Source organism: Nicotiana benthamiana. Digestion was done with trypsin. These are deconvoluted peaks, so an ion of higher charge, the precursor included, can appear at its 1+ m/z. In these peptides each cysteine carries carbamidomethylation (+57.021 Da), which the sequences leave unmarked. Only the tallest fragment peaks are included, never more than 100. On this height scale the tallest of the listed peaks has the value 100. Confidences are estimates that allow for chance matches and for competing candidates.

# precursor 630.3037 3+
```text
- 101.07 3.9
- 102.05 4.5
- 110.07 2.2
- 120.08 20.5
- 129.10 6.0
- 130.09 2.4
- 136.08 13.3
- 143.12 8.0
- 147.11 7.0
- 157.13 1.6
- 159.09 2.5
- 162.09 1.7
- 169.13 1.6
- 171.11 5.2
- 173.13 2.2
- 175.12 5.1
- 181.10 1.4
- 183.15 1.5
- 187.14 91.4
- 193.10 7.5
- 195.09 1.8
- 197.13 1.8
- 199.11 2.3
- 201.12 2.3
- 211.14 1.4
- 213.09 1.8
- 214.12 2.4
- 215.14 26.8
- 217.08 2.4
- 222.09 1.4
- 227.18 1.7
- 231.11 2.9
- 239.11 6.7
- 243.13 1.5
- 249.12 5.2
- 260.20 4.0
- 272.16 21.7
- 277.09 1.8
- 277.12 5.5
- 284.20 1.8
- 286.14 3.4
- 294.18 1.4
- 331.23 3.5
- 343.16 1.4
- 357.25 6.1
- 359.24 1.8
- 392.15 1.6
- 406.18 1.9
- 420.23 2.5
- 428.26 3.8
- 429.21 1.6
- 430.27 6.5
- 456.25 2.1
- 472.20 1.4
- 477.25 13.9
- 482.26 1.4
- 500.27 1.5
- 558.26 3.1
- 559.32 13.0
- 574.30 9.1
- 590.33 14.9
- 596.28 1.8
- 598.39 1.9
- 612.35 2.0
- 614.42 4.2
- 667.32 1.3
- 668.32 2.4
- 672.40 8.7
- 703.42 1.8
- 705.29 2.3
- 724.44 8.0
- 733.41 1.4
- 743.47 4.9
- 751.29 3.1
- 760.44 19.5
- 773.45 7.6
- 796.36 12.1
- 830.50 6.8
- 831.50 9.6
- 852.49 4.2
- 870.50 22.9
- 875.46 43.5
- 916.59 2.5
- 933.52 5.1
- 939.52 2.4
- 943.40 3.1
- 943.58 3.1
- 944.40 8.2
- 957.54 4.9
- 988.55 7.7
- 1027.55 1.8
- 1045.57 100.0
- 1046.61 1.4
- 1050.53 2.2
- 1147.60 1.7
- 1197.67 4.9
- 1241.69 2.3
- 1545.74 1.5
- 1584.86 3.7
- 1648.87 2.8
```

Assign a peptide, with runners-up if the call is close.
EFFEDTYSPTIEAALR 0.99

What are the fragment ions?
175.12 (y1), 359.24 (y3), 430.27 (y4), 559.32 (y5), 672.40 (y6), 773.45 (y7), 870.50 (y8), 957.54 (y9), 277.12 (b2), 852.49 (y8-H2O), 939.52 (y9-H2O), 406.18 (b3-H2O), 751.29 (b6-H2O), 102.05 (a1), 249.12 (a2), 120.08 (imm(F)), 136.08 (imm(Y))

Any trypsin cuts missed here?
No site was missed.

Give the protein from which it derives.
KH domain-containing protein At4g18375 (LOC104215751, A0A1U7V720, Nicotiana sylvestris), residues 335 to 350 (shared; other genes: 2).

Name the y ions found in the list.
y1, y3, y4, y5, y6, y7, y8 and y9.

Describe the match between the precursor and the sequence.
The calculated value is m/z 630.3036, and the resulting error is +0.1 ppm.